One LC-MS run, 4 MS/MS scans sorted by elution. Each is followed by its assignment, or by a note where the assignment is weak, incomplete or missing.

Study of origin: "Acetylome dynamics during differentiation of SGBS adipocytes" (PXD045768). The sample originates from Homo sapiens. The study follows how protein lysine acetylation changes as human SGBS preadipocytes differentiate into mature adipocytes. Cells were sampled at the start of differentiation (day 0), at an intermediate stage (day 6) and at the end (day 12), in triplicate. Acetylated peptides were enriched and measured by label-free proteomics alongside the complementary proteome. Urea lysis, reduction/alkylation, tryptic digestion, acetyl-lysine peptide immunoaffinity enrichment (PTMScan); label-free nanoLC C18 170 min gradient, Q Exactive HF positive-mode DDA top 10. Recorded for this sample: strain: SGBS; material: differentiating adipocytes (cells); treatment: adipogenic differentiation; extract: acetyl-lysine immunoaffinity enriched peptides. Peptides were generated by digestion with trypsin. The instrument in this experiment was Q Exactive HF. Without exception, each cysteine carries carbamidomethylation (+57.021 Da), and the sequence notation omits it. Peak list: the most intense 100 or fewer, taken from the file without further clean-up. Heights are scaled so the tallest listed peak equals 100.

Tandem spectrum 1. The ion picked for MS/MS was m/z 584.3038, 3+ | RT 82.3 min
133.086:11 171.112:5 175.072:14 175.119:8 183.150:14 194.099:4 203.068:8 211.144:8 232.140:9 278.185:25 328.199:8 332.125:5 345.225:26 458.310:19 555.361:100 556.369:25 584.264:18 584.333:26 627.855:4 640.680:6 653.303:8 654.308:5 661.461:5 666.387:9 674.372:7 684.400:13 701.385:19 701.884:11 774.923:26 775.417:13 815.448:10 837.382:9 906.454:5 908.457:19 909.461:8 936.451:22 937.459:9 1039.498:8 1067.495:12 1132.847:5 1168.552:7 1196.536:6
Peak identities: LG internal 171.11 | a(2) 175.07 | y(1) 175.12 | PI-28 internal 183.15 | b(2) 203.07 | PI internal 211.14 | y(2) 232.14 | y(5)^2+ 278.19 | y(3)-17 328.20 | b(3)-18 332.13 | y(3) 345.23 | y(4) 458.31 | y(5) 555.36 | y(5) 13C 556.37 | y(11)^2+ 627.86 | b(5) 653.30 | b(5) 13C 654.31 | y(6)-18 666.39 | y(6) 684.40 | y(12)^2+ 701.39 | y(12)^2+ 13C 701.88 | y(13)^2+ 774.92 | y(13)^2+ 13C 775.42 | y(7) 815.45 | b(7) 837.38 | a(8) 908.46 | a(8) 13C 909.46 | b(8) 936.45 | b(8) 13C 937.46 | a(9) 1039.50 | b(9) 1067.50 | a(10) 1168.55 | b(10) 1196.54
ID: DSFFRPSVMEPILGR
How sure: 99%
PTMs: none | Chemical formula: C79H123N21O22S | Mass error: +1.3 ppm | Share of listed intensity explained: 85% | Measured neutral mass: 1749.890 Da

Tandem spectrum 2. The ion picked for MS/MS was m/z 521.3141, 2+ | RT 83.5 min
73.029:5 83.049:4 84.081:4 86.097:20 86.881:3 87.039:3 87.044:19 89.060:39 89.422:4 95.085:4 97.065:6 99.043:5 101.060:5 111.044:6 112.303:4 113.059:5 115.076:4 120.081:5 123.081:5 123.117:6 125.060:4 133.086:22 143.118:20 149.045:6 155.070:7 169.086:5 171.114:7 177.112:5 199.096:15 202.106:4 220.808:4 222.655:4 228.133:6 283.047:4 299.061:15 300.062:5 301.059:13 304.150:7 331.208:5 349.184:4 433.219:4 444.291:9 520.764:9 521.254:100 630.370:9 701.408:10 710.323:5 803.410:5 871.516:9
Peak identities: L/I immonium 86.10 | a(2) 143.12 | b(2) 171.11 | b(3) 228.13 | y(3) 331.21 | y(4) 444.29 | y(5) 630.37 | y(6) 701.41 | y(8) 871.52
ID: GLGLAWIVGR
How sure: 99%
PTMs: none | Chemical formula: C49H80N14O11 | Mass error: +0.5 ppm | Share of listed intensity explained: 20% | Measured neutral mass: 1040.614 Da

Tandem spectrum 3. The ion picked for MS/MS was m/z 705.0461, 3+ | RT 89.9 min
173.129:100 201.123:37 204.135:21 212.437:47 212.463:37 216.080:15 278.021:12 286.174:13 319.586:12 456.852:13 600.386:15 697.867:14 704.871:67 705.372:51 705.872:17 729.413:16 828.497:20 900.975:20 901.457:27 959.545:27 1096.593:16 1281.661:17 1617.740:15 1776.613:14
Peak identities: a(2) 173.13 | b(2) 201.12 | y(5) 600.39 | y(6) 729.41 | y(7) 828.50 | y(8) 959.55 | y(9) 1096.59 | y(11) 1281.66
ID: TVIGGSGFLGQHMVEQLLAR
How sure: 90%
PTMs: none | Chemical formula: C93H153N27O27S | Mass error: +0.7 ppm | Share of listed intensity explained: 39% | Measured neutral mass: 2112.116 Da

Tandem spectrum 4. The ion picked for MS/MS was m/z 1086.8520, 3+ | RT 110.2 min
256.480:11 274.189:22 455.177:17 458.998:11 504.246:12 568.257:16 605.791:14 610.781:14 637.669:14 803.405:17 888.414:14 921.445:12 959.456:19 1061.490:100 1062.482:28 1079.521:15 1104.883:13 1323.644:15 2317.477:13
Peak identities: y(2) 274.19 | y(4) 504.25 | b(10)^2+ 605.79 | y(17)-17^2+ 959.46 | y(10) 1061.49 | b(9) 1079.52 | b(11) 1323.64
ID: DVMQNHLLQMLCLVAMEK(ac)PASTNSDDVR isolated at M+1
How sure: 60%
Other contenders: anything else (40%)
Measured neutral mass: 3257.534 Da (M+1 peak)